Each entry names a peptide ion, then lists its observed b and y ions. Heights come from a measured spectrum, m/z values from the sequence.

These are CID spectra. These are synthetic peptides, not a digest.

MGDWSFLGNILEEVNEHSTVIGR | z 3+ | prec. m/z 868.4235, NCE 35
moz:304.096 I:6 ann:b3
moz:345.224 I:5 ann:y3
moz:385.219 I:4 ann:y7++
moz:444.293 I:4 ann:y4
moz:449.741 I:1 ann:y8++
moz:490.175 I:7 ann:b4
moz:506.762 I:5 ann:y9++
moz:545.341 I:5 ann:y5
moz:577.208 I:8 ann:b5
moz:632.373 I:6 ann:y6
moz:685.339 I:12 ann:y12++
moz:724.276 I:8 ann:b6
moz:741.881 I:22 ann:y13++
moz:769.432 I:14 ann:y7
moz:798.423 I:13 ann:y14++
moz:837.360 I:23 ann:b7
moz:855.444 I:26 ann:y15++
moz:883.955 I:100 ann:y16++
moz:894.381 I:5 ann:b8
moz:898.474 I:6 ann:y8
moz:940.497 I:73 ann:y17++
moz:986.449 I:2 ann:b17++
moz:1008.424 I:3 ann:b9
moz:1012.517 I:4 ann:y9
moz:1014.031 I:99 ann:y18++
moz:1057.547 I:93 ann:y19++
moz:1080.489 I:4 ann:b19++
moz:1111.585 I:5 ann:y10
moz:1121.508 I:7 ann:b10
moz:1150.587 I:27 ann:y20++
moz:1186.565 I:7 ann:b21++
moz:1208.101 I:7 ann:y21++
moz:1215.076 I:4 ann:b22++
moz:1234.593 I:2 ann:b11
moz:1236.611 I:18 ann:y22++
moz:1240.628 I:6 ann:y11
moz:1363.635 I:4 ann:b12
moz:1369.671 I:2 ann:y12
moz:1482.755 I:1 ann:y13
moz:1492.678 I:3 ann:b13
moz:1705.789 I:1 ann:b15
moz:1879.987 I:1 ann:y17

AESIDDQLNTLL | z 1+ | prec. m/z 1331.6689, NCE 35
moz:401.203 I:1 ann:b4
moz:460.277 I:1 ann:y4
moz:516.230 I:1 ann:b5
moz:573.361 I:1 ann:y5
moz:631.257 I:2 ann:b6
moz:701.419 I:5 ann:y6
moz:759.316 I:7 ann:b7
moz:816.446 I:2 ann:y7
moz:872.400 I:18 ann:b8
moz:931.473 I:2 ann:y8
moz:986.443 I:14 ann:b9
moz:1044.557 I:1 ann:y9
moz:1087.490 I:56 ann:b10
moz:1131.589 I:5 ann:y10
moz:1200.574 I:100 ann:b11
moz:1260.632 I:1 ann:y11

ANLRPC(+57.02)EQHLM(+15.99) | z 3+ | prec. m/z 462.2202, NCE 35
moz:166.053 I:7 ann:y1
moz:186.087 I:16 ann:b2
moz:208.602 I:1 ann:y3++
moz:228.140 I:3 ann:b4++
moz:272.631 I:1 ann:y4++
moz:276.666 I:1 ann:b5++
moz:279.137 I:5 ann:y2
moz:299.171 I:4 ann:b3
moz:337.152 I:1 ann:y5++
moz:356.682 I:2 ann:b6++
moz:416.196 I:4 ann:y3
moz:417.168 I:3 ann:y6++
moz:421.203 I:7 ann:b7++
moz:455.272 I:10 ann:b4
moz:465.694 I:23 ann:y7++
moz:485.232 I:1 ann:b8++
moz:543.745 I:35 ann:y8++
moz:544.255 I:29 ann:y4
moz:552.325 I:1 ann:b5
moz:553.762 I:2 ann:b9++
moz:600.287 I:100 ann:y9++
moz:610.304 I:4 ann:b10++
moz:657.308 I:31 ann:y10++
moz:673.297 I:6 ann:y5
moz:712.356 I:1 ann:b6
moz:833.328 I:2 ann:y6
moz:841.398 I:1 ann:b7
moz:930.381 I:4 ann:y7
moz:969.457 I:1 ann:b8
moz:1106.516 I:1 ann:b9

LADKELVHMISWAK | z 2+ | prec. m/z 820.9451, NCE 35
moz:300.155 I:4 ann:b3
moz:385.226 I:1 ann:b7++
moz:404.229 I:9 ann:y3
moz:428.250 I:7 ann:b4
moz:453.756 I:2 ann:b8++
moz:486.260 I:3 ann:y8++
moz:491.261 I:38 ann:y4
moz:542.802 I:1 ann:y9++
moz:557.293 I:25 ann:b5
moz:575.818 I:2 ann:b10++
moz:604.345 I:20 ann:y5
moz:607.324 I:6 ann:y10++
moz:619.334 I:3 ann:b11++
moz:670.377 I:25 ann:b6
moz:671.371 I:72 ann:y11++
moz:712.374 I:6 ann:b12++
moz:728.884 I:35 ann:y12++
moz:735.386 I:38 ann:y6
moz:747.892 I:24 ann:b13++
moz:764.403 I:15 ann:y13++
moz:769.445 I:53 ann:b7
moz:872.445 I:100 ann:y7
moz:906.504 I:31 ann:b8
moz:971.513 I:52 ann:y8
moz:1037.545 I:21 ann:b9
moz:1084.597 I:47 ann:y9
moz:1150.629 I:44 ann:b10
moz:1213.640 I:40 ann:y10
moz:1237.661 I:11 ann:b11
moz:1341.735 I:2 ann:y11
moz:1423.740 I:10 ann:b12
moz:1456.762 I:3 ann:y12
moz:1494.777 I:7 ann:b13
moz:1527.799 I:1 ann:y13

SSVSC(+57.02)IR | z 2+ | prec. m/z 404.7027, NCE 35
moz:175.071 I:34 ann:b2
moz:175.119 I:34 ann:y1
moz:268.136 I:2 ann:y4++
moz:274.140 I:10 ann:b3
moz:288.203 I:9 ann:y2
moz:317.671 I:41 ann:y5++
moz:361.172 I:18 ann:b4
moz:361.187 I:18 ann:y6++
moz:448.234 I:17 ann:y3
moz:521.202 I:5 ann:b5
moz:535.266 I:100 ann:y4
moz:634.286 I:74 ann:b6
moz:634.334 I:74 ann:y5
moz:721.366 I:2 ann:y6

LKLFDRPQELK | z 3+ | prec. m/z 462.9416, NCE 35
moz:147.113 I:1 ann:y1
moz:195.123 I:1 ann:y3++
moz:242.186 I:10 ann:b2
moz:259.153 I:1 ann:y4++
moz:260.197 I:11 ann:y2
moz:307.679 I:1 ann:y5++
moz:355.270 I:3 ann:b3
moz:385.730 I:6 ann:y6++
moz:387.237 I:1 ann:b6++
moz:389.239 I:1 ann:y3
moz:499.793 I:2 ann:b8++
moz:502.339 I:1 ann:b4
moz:516.777 I:20 ann:y8++
moz:517.298 I:20 ann:y4
moz:564.314 I:22 ann:b9++
moz:573.319 I:100 ann:y9++
moz:614.351 I:1 ann:y5
moz:617.366 I:1 ann:b5
moz:620.856 I:5 ann:b10++
moz:637.367 I:9 ann:y10++
moz:770.452 I:1 ann:y6
moz:773.467 I:1 ann:b6
moz:885.479 I:1 ann:y7
moz:998.578 I:1 ann:b8
moz:1032.547 I:1 ann:y8
moz:1127.621 I:1 ann:b9
moz:1145.631 I:1 ann:y9

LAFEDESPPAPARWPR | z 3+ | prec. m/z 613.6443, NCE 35
moz:175.119 I:1 ann:y1
moz:185.128 I:2 ann:b2
moz:272.172 I:1 ann:y2
moz:307.680 I:1 ann:y4++
moz:332.197 I:4 ann:b3
moz:343.198 I:1 ann:y5++
moz:391.725 I:7 ann:y6++
moz:427.243 I:1 ann:y7++
moz:458.251 I:1 ann:y3
moz:461.239 I:5 ann:b4
moz:475.770 I:3 ann:y8++
moz:524.296 I:32 ann:y9++
moz:567.812 I:26 ann:y10++
moz:576.266 I:7 ann:b5
moz:632.333 I:10 ann:y11++
moz:685.389 I:1 ann:y5
moz:689.847 I:57 ann:y12++
moz:691.341 I:10 ann:b13++
moz:705.309 I:3 ann:b6
moz:754.368 I:46 ann:y13++
moz:782.442 I:1 ann:y6
moz:792.341 I:4 ann:b7
moz:827.902 I:100 ann:y14++
moz:853.479 I:1 ann:y7
moz:863.421 I:16 ann:y15++
moz:889.394 I:1 ann:b8
moz:950.532 I:1 ann:y8
moz:986.447 I:1 ann:b9
moz:1047.585 I:1 ann:y9
moz:1057.484 I:1 ann:b10

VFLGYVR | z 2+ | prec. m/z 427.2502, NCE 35
moz:175.119 I:1 ann:y1
moz:247.144 I:47 ann:b2
moz:274.187 I:2 ann:y2
moz:304.182 I:2 ann:y5++
moz:360.228 I:16 ann:b3
moz:377.716 I:2 ann:y6++
moz:417.250 I:5 ann:b4
moz:437.251 I:4 ann:y3
moz:494.272 I:34 ann:y4
moz:580.313 I:2 ann:b5
moz:607.356 I:100 ann:y5
moz:679.381 I:1 ann:b6
moz:754.425 I:4 ann:y6

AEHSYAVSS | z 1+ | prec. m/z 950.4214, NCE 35
moz:292.150 I:1 ann:y3
moz:338.146 I:2 ann:b3
moz:425.178 I:4 ann:b4
moz:526.251 I:1 ann:y5
moz:588.241 I:10 ann:b5
moz:613.283 I:2 ann:y6
moz:659.278 I:37 ann:b6
moz:750.342 I:11 ann:y7
moz:758.347 I:100 ann:b7
moz:845.379 I:35 ann:b8
moz:879.384 I:1 ann:y8

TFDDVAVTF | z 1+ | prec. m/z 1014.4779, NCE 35
moz:364.150 I:2 ann:b3
moz:366.202 I:1 ann:y3
moz:437.239 I:1 ann:y4
moz:479.177 I:8 ann:b4
moz:536.308 I:1 ann:y5
moz:578.246 I:11 ann:b5
moz:649.283 I:34 ann:b6
moz:651.335 I:1 ann:y6
moz:748.351 I:100 ann:b7
moz:766.362 I:1 ann:y7
moz:849.399 I:54 ann:b8

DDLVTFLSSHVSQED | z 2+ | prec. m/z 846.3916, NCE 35
moz:263.087 I:4 ann:y2
moz:344.145 I:7 ann:b3
moz:391.146 I:6 ann:y3
moz:401.172 I:1 ann:y7++
moz:443.214 I:6 ann:b4
moz:478.178 I:7 ann:y4
moz:501.230 I:1 ann:y9++
moz:544.261 I:3 ann:b5
moz:558.272 I:6 ann:b10++
moz:577.246 I:8 ann:y5
moz:607.806 I:4 ann:b11++
moz:625.288 I:1 ann:y11++
moz:651.322 I:6 ann:b12++
moz:691.330 I:8 ann:b6
moz:714.305 I:12 ann:y6
moz:715.352 I:13 ann:b13++
moz:731.365 I:10 ann:y13++
moz:779.873 I:100 ann:b14++
moz:788.878 I:11 ann:y14++
moz:801.337 I:22 ann:y7
moz:804.414 I:27 ann:b7
moz:888.369 I:23 ann:y8
moz:891.446 I:7 ann:b8
moz:978.478 I:3 ann:b9
moz:1001.453 I:15 ann:y9
moz:1115.537 I:15 ann:b10
moz:1148.522 I:7 ann:y10
moz:1214.605 I:40 ann:b11
moz:1249.570 I:18 ann:y11
moz:1301.637 I:40 ann:b12
moz:1348.638 I:2 ann:y12
moz:1429.696 I:44 ann:b13
moz:1461.722 I:2 ann:y13
moz:1558.738 I:1 ann:b14
moz:1576.749 I:1 ann:y14

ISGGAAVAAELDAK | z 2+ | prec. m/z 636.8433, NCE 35
moz:201.123 I:3 ann:b2
moz:218.150 I:5 ann:y2
moz:258.145 I:1 ann:b3
moz:315.166 I:2 ann:b4
moz:333.177 I:9 ann:y3
moz:359.193 I:1 ann:y7++
moz:386.203 I:9 ann:b5
moz:444.245 I:2 ann:y9++
moz:446.261 I:12 ann:y4
moz:457.241 I:13 ann:b6
moz:508.275 I:1 ann:y11++
moz:536.785 I:5 ann:y12++
moz:556.309 I:31 ann:b7
moz:575.304 I:17 ann:y5
moz:580.301 I:7 ann:y13++
moz:627.346 I:25 ann:b8
moz:646.341 I:34 ann:y6
moz:698.383 I:7 ann:b9
moz:717.378 I:100 ann:y7
moz:816.446 I:57 ann:y8
moz:827.426 I:8 ann:b10
moz:887.483 I:50 ann:y9
moz:940.510 I:8 ann:b11
moz:958.520 I:8 ann:y10
moz:1015.542 I:5 ann:y11
moz:1055.537 I:9 ann:b12
moz:1072.563 I:29 ann:y12
moz:1126.574 I:4 ann:b13
moz:1159.595 I:11 ann:y13

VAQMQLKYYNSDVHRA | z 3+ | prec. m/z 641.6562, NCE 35
moz:192.111 I:1 ann:y3++
moz:241.645 I:1 ann:y4++
moz:246.156 I:1 ann:y2
moz:299.159 I:3 ann:y5++
moz:299.171 I:3 ann:b3
moz:342.675 I:2 ann:y6++
moz:383.215 I:3 ann:y3
moz:399.696 I:1 ann:y7++
moz:400.228 I:1 ann:b7++
moz:430.212 I:1 ann:b4
moz:481.228 I:2 ann:y8++
moz:482.283 I:5 ann:y4
moz:558.270 I:2 ann:b5
moz:562.760 I:4 ann:y9++
moz:563.292 I:4 ann:b9++
moz:597.310 I:100 ann:y5
moz:620.313 I:6 ann:b10++
moz:626.807 I:7 ann:y10++
moz:663.829 I:1 ann:b11++
moz:671.354 I:2 ann:b6
moz:683.349 I:4 ann:y11++
moz:684.342 I:5 ann:y6
moz:721.343 I:1 ann:b12++
moz:747.378 I:6 ann:y12++
moz:770.877 I:2 ann:b13++
moz:798.385 I:6 ann:y7
moz:799.449 I:4 ann:b7
moz:812.899 I:18 ann:y13++
moz:839.406 I:1 ann:b14++
moz:876.928 I:14 ann:y14++
moz:912.446 I:5 ann:y15++
moz:917.457 I:1 ann:b15++
moz:961.449 I:1 ann:y8
moz:962.513 I:2 ann:b8
moz:1124.512 I:1 ann:y9
moz:1125.576 I:1 ann:b9
moz:1239.619 I:1 ann:b10
moz:1252.607 I:1 ann:y10
moz:1441.678 I:1 ann:b12

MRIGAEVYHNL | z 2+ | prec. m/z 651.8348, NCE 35
moz:246.145 I:4 ann:y2
moz:265.149 I:1 ann:b5++
moz:288.149 I:5 ann:b2
moz:323.171 I:1 ann:y5++
moz:329.671 I:1 ann:b6++
moz:379.205 I:2 ann:b7++
moz:383.204 I:13 ann:y3
moz:401.233 I:2 ann:b3
moz:423.211 I:1 ann:y7++
moz:458.254 I:1 ann:b4
moz:460.737 I:2 ann:b8++
moz:529.266 I:49 ann:b9++
moz:529.292 I:49 ann:b5
moz:546.267 I:11 ann:y4
moz:586.287 I:100 ann:b10++
moz:586.315 I:100 ann:y10++
moz:645.336 I:2 ann:y5
moz:658.334 I:9 ann:b6
moz:757.403 I:23 ann:b7
moz:774.378 I:2 ann:y6
moz:845.415 I:1 ann:y7
moz:902.437 I:2 ann:y8
moz:920.466 I:49 ann:b8
moz:1015.521 I:5 ann:y9
moz:1057.525 I:14 ann:b9
moz:1171.568 I:1 ann:b10
moz:1171.622 I:1 ann:y10